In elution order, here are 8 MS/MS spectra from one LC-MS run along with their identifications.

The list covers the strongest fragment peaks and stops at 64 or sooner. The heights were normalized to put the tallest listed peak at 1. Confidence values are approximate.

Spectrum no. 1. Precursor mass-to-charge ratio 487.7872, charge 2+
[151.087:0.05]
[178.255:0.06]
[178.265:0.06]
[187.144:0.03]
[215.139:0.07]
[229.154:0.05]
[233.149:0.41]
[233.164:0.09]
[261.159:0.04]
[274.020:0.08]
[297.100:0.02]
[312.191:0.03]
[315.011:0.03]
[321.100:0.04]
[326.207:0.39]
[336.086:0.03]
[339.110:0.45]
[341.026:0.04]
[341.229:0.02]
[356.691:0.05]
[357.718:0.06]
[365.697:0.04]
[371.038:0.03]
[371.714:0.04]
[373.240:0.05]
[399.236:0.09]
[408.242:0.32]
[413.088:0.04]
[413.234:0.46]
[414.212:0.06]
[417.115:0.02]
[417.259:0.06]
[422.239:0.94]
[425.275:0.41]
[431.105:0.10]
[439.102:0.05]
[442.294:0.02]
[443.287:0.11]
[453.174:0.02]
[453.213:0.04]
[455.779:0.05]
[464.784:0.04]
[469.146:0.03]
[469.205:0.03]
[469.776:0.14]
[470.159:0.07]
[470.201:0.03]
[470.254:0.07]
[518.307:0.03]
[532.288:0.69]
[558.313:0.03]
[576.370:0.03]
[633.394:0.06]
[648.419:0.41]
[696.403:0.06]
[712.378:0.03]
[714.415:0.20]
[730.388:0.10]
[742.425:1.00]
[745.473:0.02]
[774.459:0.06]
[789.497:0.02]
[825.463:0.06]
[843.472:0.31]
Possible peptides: {"FIRDPLTL": "98%"}
Bonds covered: 5 of 7
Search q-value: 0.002
Measured neutral mass: 973.560 Da
Fragment matches: y2+ at 233.15, y4+ at 443.29, y5+ at 558.31, y6+ at 714.42, b2+ at 261.16, b3+ at 417.26, b4+ at 532.29, b6+ at 742.43, b6++ at 371.71, b7+ at 843.47, b7++ at 422.24, y2-H2O+ at 215.14, y4-H2O+ at 425.28, y6-H2O+ at 696.40, b7-H2O+ at 825.46, b7-H2O++ at 413.23, a2+ at 233.16, int. PLT at 312.19

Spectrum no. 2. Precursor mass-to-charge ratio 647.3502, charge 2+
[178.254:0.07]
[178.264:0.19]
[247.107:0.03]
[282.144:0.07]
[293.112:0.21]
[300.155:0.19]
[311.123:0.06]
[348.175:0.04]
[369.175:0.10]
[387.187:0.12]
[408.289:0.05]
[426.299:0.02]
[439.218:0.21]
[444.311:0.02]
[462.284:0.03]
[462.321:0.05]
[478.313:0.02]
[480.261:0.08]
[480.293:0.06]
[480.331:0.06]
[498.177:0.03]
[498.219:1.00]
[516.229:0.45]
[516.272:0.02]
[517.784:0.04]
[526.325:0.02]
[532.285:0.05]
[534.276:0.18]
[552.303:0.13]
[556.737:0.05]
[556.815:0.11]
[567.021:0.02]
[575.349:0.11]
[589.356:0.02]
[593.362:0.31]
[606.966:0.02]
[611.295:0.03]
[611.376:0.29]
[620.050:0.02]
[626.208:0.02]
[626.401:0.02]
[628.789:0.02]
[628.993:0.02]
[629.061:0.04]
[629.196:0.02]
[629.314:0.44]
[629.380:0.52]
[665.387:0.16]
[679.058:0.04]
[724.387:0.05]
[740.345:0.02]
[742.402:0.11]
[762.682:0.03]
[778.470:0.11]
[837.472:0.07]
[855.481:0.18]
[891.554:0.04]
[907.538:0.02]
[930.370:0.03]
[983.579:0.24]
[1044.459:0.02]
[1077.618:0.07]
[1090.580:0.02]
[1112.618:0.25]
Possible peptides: {"SEGEIIILKEY": "99%"}
Bonds covered: 8 of 10
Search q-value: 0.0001
Measured neutral mass: 1292.686 Da
Fragment matches: y2+ at 311.12, y3+ at 439.22, y4+ at 552.30, y5+ at 665.39, y6+ at 778.47, y7+ at 891.55, y9+ at 1077.62, b5+ at 516.23, b6+ at 629.31, b7+ at 742.40, b8+ at 855.48, b9+ at 983.58, b10+ at 1112.62, b10++ at 556.82, y2-H2O+ at 293.11, b5-H2O+ at 498.22, b7-H2O+ at 724.39, b8-H2O+ at 837.47, int. GEI-H2O at 282.14, int. GEI at 300.16

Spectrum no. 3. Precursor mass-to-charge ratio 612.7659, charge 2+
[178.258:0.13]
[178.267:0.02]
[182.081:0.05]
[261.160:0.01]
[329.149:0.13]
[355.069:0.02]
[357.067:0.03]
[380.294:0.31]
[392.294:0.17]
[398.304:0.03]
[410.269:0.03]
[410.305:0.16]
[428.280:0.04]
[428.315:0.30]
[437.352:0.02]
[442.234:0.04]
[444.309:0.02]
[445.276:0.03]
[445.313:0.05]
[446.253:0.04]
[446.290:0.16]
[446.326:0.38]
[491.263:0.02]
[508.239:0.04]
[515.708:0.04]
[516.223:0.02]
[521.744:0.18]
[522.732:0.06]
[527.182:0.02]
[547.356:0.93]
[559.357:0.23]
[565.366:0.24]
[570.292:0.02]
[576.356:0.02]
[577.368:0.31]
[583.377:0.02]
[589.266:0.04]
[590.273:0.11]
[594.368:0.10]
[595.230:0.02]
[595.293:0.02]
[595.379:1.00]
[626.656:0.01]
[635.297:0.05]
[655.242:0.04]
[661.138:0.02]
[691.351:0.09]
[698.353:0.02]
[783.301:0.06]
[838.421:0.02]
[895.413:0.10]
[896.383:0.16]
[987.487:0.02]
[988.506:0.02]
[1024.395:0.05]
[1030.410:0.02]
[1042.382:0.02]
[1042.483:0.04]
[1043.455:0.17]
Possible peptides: {"SYEM[Oxidation]QQLFY": "90%"}
Bonds covered: 5 of 8
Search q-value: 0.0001
Measured neutral mass: 1223.517 Da
Fragment matches: y1+ at 182.08, y2+ at 329.15, y3+ at 442.23, y4+ at 570.29, y5+ at 698.35, b4+ at 527.18, b5+ at 655.24, b6+ at 783.30, b7+ at 896.38, b8+ at 1043.46

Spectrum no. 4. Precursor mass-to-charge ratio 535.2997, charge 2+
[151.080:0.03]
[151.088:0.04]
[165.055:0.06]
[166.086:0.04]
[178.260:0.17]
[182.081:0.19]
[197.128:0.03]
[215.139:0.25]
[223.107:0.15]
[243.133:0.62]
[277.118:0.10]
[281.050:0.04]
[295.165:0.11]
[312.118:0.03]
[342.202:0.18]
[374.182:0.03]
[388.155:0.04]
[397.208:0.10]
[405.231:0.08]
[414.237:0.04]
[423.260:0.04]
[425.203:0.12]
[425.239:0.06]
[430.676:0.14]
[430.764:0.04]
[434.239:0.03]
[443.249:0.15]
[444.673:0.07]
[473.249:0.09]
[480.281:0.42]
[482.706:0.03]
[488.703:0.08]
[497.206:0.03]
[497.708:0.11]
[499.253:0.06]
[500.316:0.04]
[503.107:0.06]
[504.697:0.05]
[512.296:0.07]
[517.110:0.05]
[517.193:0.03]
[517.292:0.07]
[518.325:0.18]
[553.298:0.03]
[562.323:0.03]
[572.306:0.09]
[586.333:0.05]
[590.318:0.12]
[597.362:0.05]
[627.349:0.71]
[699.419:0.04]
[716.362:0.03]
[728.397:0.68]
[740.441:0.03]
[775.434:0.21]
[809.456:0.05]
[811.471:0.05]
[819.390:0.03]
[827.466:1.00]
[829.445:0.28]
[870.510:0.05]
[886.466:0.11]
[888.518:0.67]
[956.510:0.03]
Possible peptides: {"LEVTFGKLY": "99%"}
Bonds covered: 8 of 8
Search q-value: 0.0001
Measured neutral mass: 1068.585 Da
Fragment matches: y1+ at 182.08, y2+ at 295.17, y3+ at 423.26, y4+ at 480.28, y5+ at 627.35, y6+ at 728.40, y7+ at 827.47, y7++ at 414.24, y8+ at 956.51, b2+ at 243.13, b3+ at 342.20, b4+ at 443.25, b5+ at 590.32, b7+ at 775.43, b8+ at 888.52, y7-H2O+ at 809.46, y7-H2O++ at 405.23, b4-H2O+ at 425.24, b5-H2O+ at 572.31, b8-H2O+ at 870.51, a2+ at 215.14, a5+ at 562.32, int. TFGK at 434.24

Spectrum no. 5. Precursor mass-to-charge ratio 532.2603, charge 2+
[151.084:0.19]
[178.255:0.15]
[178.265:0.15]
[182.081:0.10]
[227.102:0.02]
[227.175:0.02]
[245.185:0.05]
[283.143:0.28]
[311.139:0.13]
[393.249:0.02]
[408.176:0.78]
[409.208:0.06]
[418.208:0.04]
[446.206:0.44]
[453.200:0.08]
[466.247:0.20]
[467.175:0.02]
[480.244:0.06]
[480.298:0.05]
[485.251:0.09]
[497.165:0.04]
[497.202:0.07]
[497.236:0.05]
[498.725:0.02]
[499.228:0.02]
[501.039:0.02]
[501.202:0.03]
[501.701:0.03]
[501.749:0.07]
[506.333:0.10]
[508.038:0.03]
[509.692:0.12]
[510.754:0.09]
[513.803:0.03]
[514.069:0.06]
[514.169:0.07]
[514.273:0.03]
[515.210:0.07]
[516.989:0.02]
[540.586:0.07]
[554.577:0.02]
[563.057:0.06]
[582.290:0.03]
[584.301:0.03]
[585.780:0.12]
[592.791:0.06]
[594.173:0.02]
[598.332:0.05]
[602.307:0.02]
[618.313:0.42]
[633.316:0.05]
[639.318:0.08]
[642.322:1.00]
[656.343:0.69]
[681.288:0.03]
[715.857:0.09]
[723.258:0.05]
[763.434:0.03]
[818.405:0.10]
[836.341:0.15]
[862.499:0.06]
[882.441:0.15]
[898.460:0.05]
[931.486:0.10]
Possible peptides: {"M[Oxidation]ANIPLPEY": "85%"}
Bonds covered: 3 of 8
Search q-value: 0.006
Measured neutral mass: 1062.506 Da
Fragment matches: y1+ at 182.08, y3+ at 408.18, y5+ at 618.31, b4+ at 446.21, b6+ at 656.34, b8+ at 882.44, y8-H2O+ at 898.46, b6-NH3+ at 639.32, a4+ at 418.21

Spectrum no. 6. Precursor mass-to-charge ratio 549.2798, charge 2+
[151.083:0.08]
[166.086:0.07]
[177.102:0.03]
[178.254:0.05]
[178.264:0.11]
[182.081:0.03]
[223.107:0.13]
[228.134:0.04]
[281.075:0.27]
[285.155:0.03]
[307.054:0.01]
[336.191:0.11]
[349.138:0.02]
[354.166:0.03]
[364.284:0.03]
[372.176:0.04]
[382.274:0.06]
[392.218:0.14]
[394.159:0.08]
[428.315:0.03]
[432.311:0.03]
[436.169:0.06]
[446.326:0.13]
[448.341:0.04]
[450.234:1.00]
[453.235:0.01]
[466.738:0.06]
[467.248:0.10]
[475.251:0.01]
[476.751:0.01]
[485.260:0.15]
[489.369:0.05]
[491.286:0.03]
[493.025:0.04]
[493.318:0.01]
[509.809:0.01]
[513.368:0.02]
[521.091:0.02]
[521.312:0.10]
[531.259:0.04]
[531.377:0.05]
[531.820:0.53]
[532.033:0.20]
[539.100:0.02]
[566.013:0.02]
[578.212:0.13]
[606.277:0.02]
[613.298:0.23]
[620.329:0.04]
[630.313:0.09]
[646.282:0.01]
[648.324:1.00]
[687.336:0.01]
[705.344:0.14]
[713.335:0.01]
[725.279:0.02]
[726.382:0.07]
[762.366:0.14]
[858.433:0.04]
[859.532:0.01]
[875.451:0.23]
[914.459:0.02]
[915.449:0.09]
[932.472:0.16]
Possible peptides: {"EEILYNLGF": "99%"}
Bonds covered: 6 of 8
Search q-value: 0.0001
Measured neutral mass: 1096.545 Da
Fragment matches: y1+ at 166.09, y2+ at 223.11, y3+ at 336.19, y4+ at 450.23, y5+ at 613.30, y6+ at 726.38, b3+ at 372.18, b4+ at 485.26, b5+ at 648.32, b6+ at 762.37, b7+ at 875.45, b8+ at 932.47, b3-H2O+ at 354.17, b4-H2O+ at 467.25, b5-H2O+ at 630.31, b8-H2O+ at 914.46, b8-NH3+ at 915.45, a5+ at 620.33, int. NL at 228.13, int. NLG at 285.16

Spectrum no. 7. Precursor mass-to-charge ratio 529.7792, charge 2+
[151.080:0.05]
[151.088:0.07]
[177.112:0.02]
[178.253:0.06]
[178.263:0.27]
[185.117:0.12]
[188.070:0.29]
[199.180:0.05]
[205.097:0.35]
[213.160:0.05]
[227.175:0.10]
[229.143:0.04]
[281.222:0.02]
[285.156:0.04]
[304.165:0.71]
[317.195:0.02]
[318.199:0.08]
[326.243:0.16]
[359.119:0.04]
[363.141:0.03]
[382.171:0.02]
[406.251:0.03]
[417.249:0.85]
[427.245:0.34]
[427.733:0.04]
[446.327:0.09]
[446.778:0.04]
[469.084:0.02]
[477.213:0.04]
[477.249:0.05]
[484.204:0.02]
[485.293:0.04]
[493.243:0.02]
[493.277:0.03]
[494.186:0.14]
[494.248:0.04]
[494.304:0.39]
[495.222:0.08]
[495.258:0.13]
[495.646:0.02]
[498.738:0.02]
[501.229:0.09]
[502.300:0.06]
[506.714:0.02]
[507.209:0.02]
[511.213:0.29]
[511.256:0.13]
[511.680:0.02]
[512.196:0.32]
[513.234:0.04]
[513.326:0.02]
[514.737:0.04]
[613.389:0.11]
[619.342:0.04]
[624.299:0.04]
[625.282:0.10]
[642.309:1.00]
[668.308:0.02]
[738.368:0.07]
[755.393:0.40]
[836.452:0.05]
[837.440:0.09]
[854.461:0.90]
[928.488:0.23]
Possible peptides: {"DENGLIIVW": "99%"}
Bonds covered: 4 of 8
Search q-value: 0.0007
Measured neutral mass: 1057.544 Da
Fragment matches: y1+ at 205.10, y2+ at 304.17, y3+ at 417.25, b3+ at 359.12, b6+ at 642.31, b7+ at 755.39, b8+ at 854.46, b5-H2O+ at 511.21, b5-NH3+ at 512.20, b6-H2O+ at 624.30, b6-NH3+ at 625.28, b7-NH3+ at 738.37, b8-H2O+ at 836.45, b8-NH3+ at 837.44, int. LI-CO at 199.18, int. IV at 213.16, int. LI at 227.18, int. NGL at 285.16, int. IIV at 326.24

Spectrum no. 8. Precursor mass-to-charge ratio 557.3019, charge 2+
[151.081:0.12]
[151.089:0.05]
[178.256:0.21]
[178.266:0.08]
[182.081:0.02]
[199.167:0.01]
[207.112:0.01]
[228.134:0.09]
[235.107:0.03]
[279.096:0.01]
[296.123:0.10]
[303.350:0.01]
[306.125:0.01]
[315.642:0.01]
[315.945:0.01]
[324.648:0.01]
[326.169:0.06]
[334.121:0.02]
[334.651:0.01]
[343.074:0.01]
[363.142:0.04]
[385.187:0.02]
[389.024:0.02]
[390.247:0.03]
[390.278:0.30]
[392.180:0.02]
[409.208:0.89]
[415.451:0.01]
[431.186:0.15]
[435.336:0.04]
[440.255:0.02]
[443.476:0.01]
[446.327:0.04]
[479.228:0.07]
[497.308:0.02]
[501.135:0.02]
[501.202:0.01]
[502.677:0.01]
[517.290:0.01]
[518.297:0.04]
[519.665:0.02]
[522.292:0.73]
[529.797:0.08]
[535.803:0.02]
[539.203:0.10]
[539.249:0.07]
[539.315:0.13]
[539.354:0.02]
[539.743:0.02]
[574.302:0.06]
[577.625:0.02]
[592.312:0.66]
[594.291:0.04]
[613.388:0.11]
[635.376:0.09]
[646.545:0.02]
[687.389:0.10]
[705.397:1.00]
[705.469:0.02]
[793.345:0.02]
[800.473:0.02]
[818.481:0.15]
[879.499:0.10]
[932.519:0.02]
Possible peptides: {"SFPFILLNY": "99%"}
Bonds covered: 6 of 8
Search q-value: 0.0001
Measured neutral mass: 1112.589 Da
Fragment matches: y1+ at 182.08, y2+ at 296.12, y3+ at 409.21, y4+ at 522.29, y5+ at 635.38, y7+ at 879.50, b2+ at 235.11, b4+ at 479.23, b5+ at 592.31, b6+ at 705.40, b7+ at 818.48, b8+ at 932.52, y2-NH3+ at 279.10, y3-NH3+ at 392.18, b5-H2O+ at 574.30, b6-H2O+ at 687.39, b7-H2O+ at 800.47, a2+ at 207.11, int. LN at 228.13

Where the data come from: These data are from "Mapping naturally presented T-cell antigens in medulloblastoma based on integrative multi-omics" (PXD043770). The sample was obtained from Homo sapiens. Recorded for this sample: material: brain tumor tissue; clinical group: medulloblastoma; extract: HLA class I immunoprecipitation (W6/32). Digestion protocol: none (no protease). Which instrument and fragmentation? Orbitrap Fusion Lumos and CID.